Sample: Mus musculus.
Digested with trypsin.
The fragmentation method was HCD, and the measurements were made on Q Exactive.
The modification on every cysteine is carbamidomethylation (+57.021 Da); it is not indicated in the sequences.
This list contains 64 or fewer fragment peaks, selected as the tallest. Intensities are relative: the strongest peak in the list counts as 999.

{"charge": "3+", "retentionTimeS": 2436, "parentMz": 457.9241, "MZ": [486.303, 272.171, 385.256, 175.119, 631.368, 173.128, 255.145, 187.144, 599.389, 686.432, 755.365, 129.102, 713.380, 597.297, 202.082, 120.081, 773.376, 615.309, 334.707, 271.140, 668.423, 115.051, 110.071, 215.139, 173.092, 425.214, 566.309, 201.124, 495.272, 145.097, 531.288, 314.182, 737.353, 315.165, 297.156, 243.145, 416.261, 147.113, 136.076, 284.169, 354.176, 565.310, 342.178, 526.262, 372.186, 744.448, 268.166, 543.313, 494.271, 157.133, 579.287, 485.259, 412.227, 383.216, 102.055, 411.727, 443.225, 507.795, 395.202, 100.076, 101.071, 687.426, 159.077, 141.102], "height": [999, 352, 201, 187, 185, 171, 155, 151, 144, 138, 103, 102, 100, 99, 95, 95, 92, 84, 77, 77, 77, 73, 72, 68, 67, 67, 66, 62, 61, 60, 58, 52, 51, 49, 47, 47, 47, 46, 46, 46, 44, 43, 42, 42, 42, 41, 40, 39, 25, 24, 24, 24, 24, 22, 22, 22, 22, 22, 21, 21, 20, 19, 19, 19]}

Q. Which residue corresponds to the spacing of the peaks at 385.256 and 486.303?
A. The peaks are 101.047 apart, matching threonine (T) with residue mass 101.048.

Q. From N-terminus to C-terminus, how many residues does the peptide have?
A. It has 12 residues.

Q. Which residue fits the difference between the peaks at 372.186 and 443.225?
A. Peak-to-peak difference 71.039; matches alanine (A), residue mass 71.037.

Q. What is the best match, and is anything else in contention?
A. EK(+114.04)ATAASLTIPR
Match confidence: 0.99

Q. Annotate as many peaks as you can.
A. 102.055 [a1]; 145.097 [int. AT-CO]; 159.077 [int. AS]; 173.092 [int. AT]; 173.128 [int. SL-CO]; 175.119 [y1]; 187.144 [int. LT-CO]; 201.124 [int. SL]; 215.139 [int. LT]; 255.145 [y2-NH3]; 272.171 [y2]; 314.182 [int. K(+114.04)A]; 315.165 [int. ATAA]; 334.707 [y6-H2O^2]; 354.176 [b2-H2O]; 372.186 [b2]; 385.256 [y3]; 425.214 [b3-H2O]; 443.225 [b3]; 485.259 [b9-H2O^2]; 486.303 [y4]; 526.262 [b4-H2O]; 597.297 [b5-H2O]; 599.389 [y5]; 615.309 [b5]; 755.365 [b7-H2O]; 773.376 [b7]

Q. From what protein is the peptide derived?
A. Tapasin (Tapbp, Q9R233), residues 448 to 459.

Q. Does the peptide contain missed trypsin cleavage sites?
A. The peptide contains none.